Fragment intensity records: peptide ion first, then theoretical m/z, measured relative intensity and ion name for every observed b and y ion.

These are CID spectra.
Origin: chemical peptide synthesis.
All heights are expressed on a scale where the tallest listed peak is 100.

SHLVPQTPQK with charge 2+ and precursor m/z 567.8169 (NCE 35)
988.521|1 b9;910.536|39 y8;860.462|1 b8;797.452|36 y7;763.410|2 b7;698.383|100 y6;662.362|1 b6;601.330|1 y5
534.303|1 b5;524.301|4 y9 2+;494.764|1 b9 2+;473.272|2 y4;455.771|1 y8 2+;437.251|47 b4;430.735|1 b8 2+;399.229|1 y7 2+
382.208|1 b7 2+;372.224|4 y3;349.695|1 y6 2+;338.182|50 b3;275.171|1 y2;225.098|26 b2

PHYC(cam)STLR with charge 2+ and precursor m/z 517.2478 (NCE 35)
936.436|7 y7;859.377|12 b7;799.377|100 y6;746.293|5 b6;645.245|9 b5;636.313|36 y5;558.213|4 b4;476.283|17 y4
468.721|100 y7 2+;430.192|9 b7 2+;400.192|5 y6 2+;398.182|9 b3;389.251|3 y3;323.126|2 b5 2+;288.203|9 y2;235.119|64 b2
175.119|11 y1

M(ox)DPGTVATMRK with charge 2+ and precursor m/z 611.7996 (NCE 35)
1076.486|1 b10;1075.556|1 y10;960.530|9 y9;920.385|1 b9;863.477|1 y8;806.455|1 y7;789.345|1 b8;705.408|3 y6
688.297|1 b7;617.260|1 b6;606.339|3 y5;538.747|1 b10 2+;538.282|1 y10 2+;535.302|3 y4;518.192|1 b5;480.768|100 y9 2+
434.254|1 y3;432.242|1 y8 2+;417.144|1 b4;403.731|1 y7 2+;360.122|1 b3;353.207|1 y6 2+;303.214|1 y2;263.070|2 b2

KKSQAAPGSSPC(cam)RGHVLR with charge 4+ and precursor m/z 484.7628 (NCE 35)
994.536|1 y8;942.500|1 b10;904.471|1 y17 2+;897.484|1 y7;881.462|1 b17 2+;855.468|1 b9;840.423|1 y16 2+;796.907|1 y15 2+
775.386|1 b15 2+;768.436|1 b8;732.878|1 y14 2+;711.415|1 b7;697.359|1 y13 2+;678.346|1 b13 2+;661.841|100 y12 2+;614.362|16 b6
613.315|7 y11 2+;603.316|8 y17 3+;600.296|1 b12 2+;587.977|1 b17 3+;584.804|3 y10 2+;581.352|1 y5;560.618|1 y16 3+;543.325|3 b5
541.288|2 y9 2+;524.330|1 y4;520.280|1 b11 2+;517.260|1 b15 3+;497.772|5 y8 2+;472.288|3 b4;471.754|3 b10 2+;471.574|3 b14 3+
465.242|6 y13 3+;452.566|1 b13 3+;449.245|1 y7 2+;441.563|81 y12 3+;428.238|1 b9 2+;400.533|1 b12 3+;390.205|1 y10 3+;387.271|1 y3
384.722|1 b8 2+;369.230|1 y6 2+;361.194|1 y9 3+;356.211|1 b7 2+;344.229|1 b3;332.184|1 y8 3+;307.685|15 b6 2+;299.833|4 y7 3+
291.180|1 y5 2+;288.203|1 y2;272.166|1 b5 2+;262.669|1 y4 2+;257.197|1 b2;246.489|1 y6 3+;237.810|1 b7 3+;236.648|1 b4 2+
205.459|1 b6 3+;194.455|1 y5 3+;194.139|1 y3 2+;175.448|1 y4 3+;175.119|1 y1;172.618|1 b3 2+;158.101|1 b4 3+

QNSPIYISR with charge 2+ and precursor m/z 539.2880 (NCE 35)
949.510|2 y8;903.457|2 b8;835.467|29 y7;816.425|6 b7;748.435|44 y6;703.341|2 b6;651.382|5 y5;475.259|2 y8 2+
427.194|1 b4;418.237|12 y7 2+;375.235|100 y3;330.141|11 b3;326.195|1 y5 2+;262.151|81 y2;243.109|15 b2;175.119|8 y1

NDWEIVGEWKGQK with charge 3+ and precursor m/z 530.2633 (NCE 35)
1173.626|1 y10;1129.495|1 b9;1044.584|1 y9;943.416|1 b8;931.500|5 y8;832.431|1 y7;814.373|3 b7;775.410|1 y6
757.352|2 b6;737.870|33 y12 2+;721.839|5 b12 2+;680.356|100 y11 2+;658.283|3 b5;657.809|3 b11 2+;646.367|1 y5;629.299|1 b10 2+
587.317|74 y10 2+;545.199|2 b4;522.795|31 y9 2+;466.253|24 y8 2+;460.288|1 y4;416.719|26 y7 2+;388.208|3 y6 2+;332.193|2 y3
323.687|9 y5 2+;275.171|1 y2;230.077|17 b2

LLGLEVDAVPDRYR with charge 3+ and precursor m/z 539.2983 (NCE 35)
1122.604|1 b11;910.524|1 b9;876.469|1 y7;811.456|1 b8;805.432|1 y6;751.902|6 y13 2+;740.419|1 b7;721.388|1 b13 2+
706.363|1 y5;695.360|100 y12 2+;666.849|1 y11 2+;625.392|1 b6;610.307|6 y10 2+;609.310|1 y4;545.786|1 y9 2+;526.324|1 b5
496.251|1 y8 2+;494.283|1 y3;438.738|3 y7 2+;403.219|1 y6 2+;397.281|1 b4;353.685|1 y5 2+;338.182|1 y2;284.197|1 b3
247.645|1 y3 2+;227.175|4 b2;175.119|1 y1